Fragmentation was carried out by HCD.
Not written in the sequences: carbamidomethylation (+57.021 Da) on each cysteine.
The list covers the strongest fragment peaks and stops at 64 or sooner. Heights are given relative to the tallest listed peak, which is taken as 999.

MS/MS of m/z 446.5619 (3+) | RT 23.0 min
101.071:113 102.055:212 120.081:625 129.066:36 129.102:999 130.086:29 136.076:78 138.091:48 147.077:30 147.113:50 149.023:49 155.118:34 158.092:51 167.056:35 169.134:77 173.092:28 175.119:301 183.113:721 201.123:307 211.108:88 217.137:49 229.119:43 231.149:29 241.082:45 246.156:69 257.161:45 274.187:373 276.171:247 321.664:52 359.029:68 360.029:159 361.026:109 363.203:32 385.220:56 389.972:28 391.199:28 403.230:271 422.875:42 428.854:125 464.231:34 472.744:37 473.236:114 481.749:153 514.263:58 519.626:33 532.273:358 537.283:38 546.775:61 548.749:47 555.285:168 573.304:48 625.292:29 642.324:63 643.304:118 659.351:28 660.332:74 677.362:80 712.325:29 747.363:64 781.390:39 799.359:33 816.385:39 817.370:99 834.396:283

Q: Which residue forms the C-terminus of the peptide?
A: R = arginine.

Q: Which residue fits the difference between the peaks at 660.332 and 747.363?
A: Gap: 87.031 | Match: serine (S) | Residue mass: 87.032

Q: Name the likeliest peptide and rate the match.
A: EVFKSSQEEVR
Match confidence: near certain

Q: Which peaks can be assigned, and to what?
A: Q immonium at 101.071; a1 at 102.055; F immonium at 120.081; y1-NH3 at 158.092; y1 at 175.119; a2 at 201.123; b2-H2O at 211.108; b2 at 229.119; y2-NH3 at 257.161; y2 at 274.187; internal FK at 276.171; y5-H2O++ at 321.664; internal FKS at 363.203; y3-H2O at 385.220; y3 at 403.230; y8-H2O++ at 472.744; y8-NH3++ at 473.236; y8++ at 481.749; y4-H2O at 514.263; y4 at 532.273; y9-NH3++ at 546.775; y9++ at 555.285; b5-H2O at 573.304; y5-H2O at 642.324; y5-NH3 at 643.304; y5 at 660.332; y6 at 747.363; y7-H2O at 816.385; y7-NH3 at 817.370; y7 at 834.396

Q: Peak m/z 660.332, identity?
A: The signal at m/z 660.332 corresponds to y5, namely the last 5 residues (QEEVR), charge 1+.

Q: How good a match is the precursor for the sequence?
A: Referenced to the computed m/z of 446.5614, the error is +1.2 ppm.

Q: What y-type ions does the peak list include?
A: y1, y2, y3, y4, y5, y6, y7, y8 and y9.

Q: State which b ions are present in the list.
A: b2.